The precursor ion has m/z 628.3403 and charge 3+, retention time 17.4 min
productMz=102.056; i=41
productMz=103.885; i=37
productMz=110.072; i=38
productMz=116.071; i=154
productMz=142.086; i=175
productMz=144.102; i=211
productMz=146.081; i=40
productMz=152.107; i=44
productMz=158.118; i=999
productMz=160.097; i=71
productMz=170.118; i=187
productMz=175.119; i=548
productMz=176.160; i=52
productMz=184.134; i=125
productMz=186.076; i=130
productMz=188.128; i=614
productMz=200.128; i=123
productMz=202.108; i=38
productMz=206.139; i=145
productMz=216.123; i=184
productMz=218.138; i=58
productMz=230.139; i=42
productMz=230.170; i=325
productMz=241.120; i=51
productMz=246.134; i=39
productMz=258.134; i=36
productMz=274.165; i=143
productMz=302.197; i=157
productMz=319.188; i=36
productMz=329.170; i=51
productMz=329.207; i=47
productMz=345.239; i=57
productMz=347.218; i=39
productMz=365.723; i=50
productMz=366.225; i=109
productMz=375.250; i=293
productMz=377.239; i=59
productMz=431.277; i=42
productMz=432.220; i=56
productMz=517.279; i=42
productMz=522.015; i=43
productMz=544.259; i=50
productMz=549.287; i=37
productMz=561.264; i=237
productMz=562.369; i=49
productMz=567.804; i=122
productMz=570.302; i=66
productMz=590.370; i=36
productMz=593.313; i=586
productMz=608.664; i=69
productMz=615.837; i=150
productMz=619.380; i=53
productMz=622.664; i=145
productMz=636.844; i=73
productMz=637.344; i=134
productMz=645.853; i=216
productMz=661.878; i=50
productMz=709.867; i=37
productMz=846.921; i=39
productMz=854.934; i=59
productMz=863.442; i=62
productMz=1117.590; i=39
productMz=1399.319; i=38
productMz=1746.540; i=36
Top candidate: [+229.1629]-FTDTRK[+229.1629]DEQER
Confidence: near certain
Precursor mass error: +2.1 ppm
Explained intensity: 31%
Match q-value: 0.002
Source protein: Elongation factor 2 (Eef2, P58252)
Position in protein: 56-66
Organism: Mus musculus
Measured neutral mass: 1881.999 Da
Order not fixed by the main ion series: T2-D3, T4-R5, K6-D7, Q9-E10
Fragment assignments:
175.119 → y1
432.220 → y3
561.264 → y4
517.279 → y6 2+
645.853 → y8 2+
377.239 → b1
593.313 → b3
661.878 → b7 2+
636.844 → y8-H2O 2+
637.344 → y8-NH3 2+
622.664 → prec-NH3 3+
102.056 → Imm-E
230.170 → tag ion

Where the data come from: Sampled organism(s): Mus musculus. Digest: trypsin. Acquisition: HCD on Q Exactive.